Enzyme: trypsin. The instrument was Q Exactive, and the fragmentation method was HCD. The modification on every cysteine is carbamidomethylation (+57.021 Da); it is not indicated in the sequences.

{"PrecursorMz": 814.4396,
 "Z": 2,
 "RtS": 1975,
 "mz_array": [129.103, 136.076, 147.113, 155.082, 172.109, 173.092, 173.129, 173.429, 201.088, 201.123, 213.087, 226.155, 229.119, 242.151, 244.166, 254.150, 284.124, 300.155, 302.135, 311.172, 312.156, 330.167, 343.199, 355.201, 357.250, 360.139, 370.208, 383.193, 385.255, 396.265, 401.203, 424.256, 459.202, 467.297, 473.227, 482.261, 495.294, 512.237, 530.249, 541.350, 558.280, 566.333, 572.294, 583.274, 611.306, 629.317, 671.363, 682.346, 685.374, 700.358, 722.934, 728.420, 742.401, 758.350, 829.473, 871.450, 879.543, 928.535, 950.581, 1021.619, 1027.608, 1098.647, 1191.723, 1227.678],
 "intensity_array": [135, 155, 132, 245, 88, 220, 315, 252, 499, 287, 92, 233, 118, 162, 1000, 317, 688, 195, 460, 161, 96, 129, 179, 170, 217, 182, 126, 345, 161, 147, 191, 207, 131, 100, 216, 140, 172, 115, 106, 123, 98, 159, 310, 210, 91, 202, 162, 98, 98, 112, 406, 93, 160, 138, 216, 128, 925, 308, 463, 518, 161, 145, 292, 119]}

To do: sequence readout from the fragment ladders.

The neutral mass is 1626.865 Da for the 2+ precursor at m/z 814.4396.

y ladder, starting at 19.018 for water plus a proton, read from the C-terminus:
y1 147.113: +128.095 = K
y2 244.166: +97.053 = P
y3 357.250: +113.084 = L/I
y 728.420: +371.170 = an unresolved gap
y 829.473: +101.053 = T
y 928.535: +99.062 = V
y 1027.608: +99.073 = V
y 1098.647: +71.039 = A
y 1227.678: +129.031 = E
MH+ exceeds the last y ion by 400.19, corresponding to an unresolved gap

b series, N-terminal residue first, counted from a proton (1.007):
b2 201.088: +200.081 = a gap that fits A + E (order open)
b3 302.135: +101.047 = T
b4 401.203: +99.068 = V
b5 530.249: +129.046 = E
b7 700.358: +170.109 = a gap that fits A + V, or G + L/I (order open)

Sequence with mass gaps: (200.081 Da)TVEAVVT(371.170 Da)LPK. Mass does not tell L from I, so L stands for either.

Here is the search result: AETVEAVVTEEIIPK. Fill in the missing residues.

Gap 200.081 -> AE (200.080)
Gap 371.170 -> EEI (371.169)
Its calculated mass is 1626.872 Da, and the precursor gives 1626.865.

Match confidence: good
Interpreted peaks: 129.103 y1-H2O; 147.113 y1; 173.092 a2; 201.088 b2; 226.155 y2-H2O; 244.166 y2; 284.124 b3-H2O; 300.155 internal-VEA; 302.135 b3; 312.156 internal-ETV-H2O; 330.167 internal-ETV; 357.250 y3; 360.139 internal-TEE; 383.193 b4-H2O; 401.203 b4; 473.227 internal-TEEI; 512.237 b5-H2O; 530.249 b5; 583.274 b6-H2O; 682.346 b7-H2O; 700.358 b7; 728.420 y6; 829.473 y7; 928.535 y8; 1027.608 y9; 1098.647 y10; 1227.678 y11